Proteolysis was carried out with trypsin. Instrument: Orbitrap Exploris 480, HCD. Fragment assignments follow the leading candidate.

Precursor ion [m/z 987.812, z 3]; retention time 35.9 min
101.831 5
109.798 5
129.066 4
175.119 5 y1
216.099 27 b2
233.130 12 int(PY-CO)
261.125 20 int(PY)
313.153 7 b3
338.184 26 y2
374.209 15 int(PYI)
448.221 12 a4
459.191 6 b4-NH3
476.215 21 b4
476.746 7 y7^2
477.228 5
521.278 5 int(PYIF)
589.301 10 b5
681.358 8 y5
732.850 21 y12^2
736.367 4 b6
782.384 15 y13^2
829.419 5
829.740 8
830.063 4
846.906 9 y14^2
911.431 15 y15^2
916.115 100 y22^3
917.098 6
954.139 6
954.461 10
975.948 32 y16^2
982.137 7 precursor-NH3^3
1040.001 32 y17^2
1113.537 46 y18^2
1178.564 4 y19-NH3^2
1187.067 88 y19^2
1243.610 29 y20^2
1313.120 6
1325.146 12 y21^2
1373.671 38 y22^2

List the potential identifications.
TNPYIFFKEEEVPGGWDRDITEYR - 99%